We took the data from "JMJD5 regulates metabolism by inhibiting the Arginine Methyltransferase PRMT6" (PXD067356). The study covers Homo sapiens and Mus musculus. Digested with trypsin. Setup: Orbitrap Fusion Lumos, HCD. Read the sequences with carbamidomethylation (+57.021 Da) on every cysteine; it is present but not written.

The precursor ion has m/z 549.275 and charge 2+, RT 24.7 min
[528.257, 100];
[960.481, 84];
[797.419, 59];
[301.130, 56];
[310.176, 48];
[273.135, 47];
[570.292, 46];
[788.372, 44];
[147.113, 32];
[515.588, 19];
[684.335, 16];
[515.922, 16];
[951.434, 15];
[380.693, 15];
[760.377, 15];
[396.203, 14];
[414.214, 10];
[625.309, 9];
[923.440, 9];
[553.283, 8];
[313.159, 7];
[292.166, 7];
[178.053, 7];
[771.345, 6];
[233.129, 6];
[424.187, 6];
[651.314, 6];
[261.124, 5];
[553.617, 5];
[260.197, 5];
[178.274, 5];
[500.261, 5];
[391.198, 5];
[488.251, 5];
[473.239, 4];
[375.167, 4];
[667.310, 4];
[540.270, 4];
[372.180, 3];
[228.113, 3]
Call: HYLNPYYK [firm]
Elemental formula: C54H72N12O13; Explained intensity: 88%; Measured neutral mass: 1096.535 Da
Marked peaks:
- y1, 147.113
- internal PY-CO, 233.129
- internal PY, 261.124
- a2, 273.135
- y2-H2O, 292.166
- b2, 301.130
- y2, 310.176
- b5++, 313.159
- internal NPY, 375.167
- internal YLN, 391.198
- b3-H2O, 396.203
- b3, 414.214
- internal PYY, 424.187
- y3, 473.239
- internal YLNP, 488.251
- a4, 500.261
- b4, 528.257
- p-H2O++, 540.270
- y4, 570.292
- b5, 625.309
- y5-NH3, 667.310
- y5, 684.335
- a6, 760.377
- b6-NH3, 771.345
- b6, 788.372
- y6, 797.419
- a7, 923.440
- b7, 951.434
- y7, 960.481